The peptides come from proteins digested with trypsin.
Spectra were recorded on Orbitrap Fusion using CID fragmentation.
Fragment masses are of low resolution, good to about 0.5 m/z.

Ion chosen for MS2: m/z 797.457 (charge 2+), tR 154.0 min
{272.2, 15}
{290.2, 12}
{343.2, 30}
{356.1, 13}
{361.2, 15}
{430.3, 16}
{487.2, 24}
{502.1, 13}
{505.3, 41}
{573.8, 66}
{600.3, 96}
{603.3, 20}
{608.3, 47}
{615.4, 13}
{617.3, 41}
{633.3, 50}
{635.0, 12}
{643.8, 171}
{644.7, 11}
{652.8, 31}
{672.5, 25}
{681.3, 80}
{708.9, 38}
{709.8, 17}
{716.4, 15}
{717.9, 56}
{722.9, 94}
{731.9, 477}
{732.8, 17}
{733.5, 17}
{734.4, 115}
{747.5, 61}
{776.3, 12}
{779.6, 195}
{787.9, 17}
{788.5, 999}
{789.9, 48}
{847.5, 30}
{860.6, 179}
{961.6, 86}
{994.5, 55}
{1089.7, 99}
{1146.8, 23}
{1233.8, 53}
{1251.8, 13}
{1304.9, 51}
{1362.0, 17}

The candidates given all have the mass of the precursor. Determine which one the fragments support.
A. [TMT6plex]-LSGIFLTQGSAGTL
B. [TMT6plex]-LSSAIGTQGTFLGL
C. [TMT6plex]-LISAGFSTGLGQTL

Candidate A: [TMT6plex]-LSGIFLTQGSAGTL. Matched b and y ions stand at 20 for A, 3 for B and 6 for C.

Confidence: 99%
Peak assignments: {"788.5": "prec-H2O++", "860.6": "b6", "734.4": "y8", "1089.7": "b8", "600.3": "b4", "961.6": "b7", "747.5": "b5", "994.5": "y10", "1304.9": "b11", "633.3": "y7", "505.3": "y6", "847.5": "y9", "361.2": "y4", "290.2": "y3"}